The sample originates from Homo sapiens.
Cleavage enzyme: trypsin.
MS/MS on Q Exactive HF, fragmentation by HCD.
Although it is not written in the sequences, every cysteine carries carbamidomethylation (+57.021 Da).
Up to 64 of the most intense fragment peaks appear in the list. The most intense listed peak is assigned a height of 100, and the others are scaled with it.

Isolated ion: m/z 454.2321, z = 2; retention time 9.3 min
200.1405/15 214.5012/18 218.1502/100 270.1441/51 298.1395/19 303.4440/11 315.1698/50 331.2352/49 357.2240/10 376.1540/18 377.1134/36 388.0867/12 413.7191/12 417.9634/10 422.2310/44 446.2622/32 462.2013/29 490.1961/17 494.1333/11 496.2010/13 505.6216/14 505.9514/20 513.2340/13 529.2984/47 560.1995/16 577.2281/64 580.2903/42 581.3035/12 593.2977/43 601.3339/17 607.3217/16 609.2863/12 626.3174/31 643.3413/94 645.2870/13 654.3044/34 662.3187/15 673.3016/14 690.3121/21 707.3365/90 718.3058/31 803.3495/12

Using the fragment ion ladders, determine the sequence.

For the precursor at m/z 454.2321 in charge state 2+, the neutral mass is 906.450 Da.

y series | from C-terminus | start H2O + H+ (19.018):
y2 218.1502: +199.1324 = a gap consistent with A + K
y3 331.2352: +113.0850 = L/I
y4 446.2622: +115.0270 = D
y5 593.2977: +147.0355 = M(+15.99)
y6 707.3365: +114.0388 = N
Beyond the last y ion, up to the whole peptide (MH+): 200.12 = a gap consistent with L/I + S, or T + V

Start at 1.007 (a proton) and follow the b series from the N-terminus:
b2 315.1698: +314.1625 = a gap consistent with K + W
b3 462.2013: +147.0315 = M(+15.99)
b4 577.2281: +115.0268 = D
b5 690.3121: +113.0840 = L/I
(MH+ - H2O) less the final b ion: 199.13 = a gap consistent with A + K

That gives (200.12 Da)NM(ox)DL(199.1324 Da); these steps do not settle the rest. Each L may be isoleucine.

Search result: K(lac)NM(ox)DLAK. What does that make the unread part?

Gap 200.12 -> K(lac) (200.116)
Gap 199.1324 -> AK (199.132)
Calculated mass 906.448 Da; observed 906.450 Da.

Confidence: 90%
Interpreted peaks: 200.1405 [y2-18] | 218.1502 [y2] | 298.1395 [b2-17] | 315.1698 [b2] | 331.2352 [y3] | 376.1540 [int(M(ox)DL)] | 377.1134 [int(NM(ox)D)] | 422.2310 [p-64^2] | 446.2622 [y4] | 462.2013 [b3] | 490.1961 [int(NM(ox)DL)] | 513.2340 [b4-64] | 529.2984 [y5-64] | 560.1995 [b4-17] | 577.2281 [b4] | 593.2977 [y5] | 626.3174 [b5-64] | 643.3413 [y6-64] | 662.3187 [a5] | 690.3121 [b5] | 707.3365 [y6]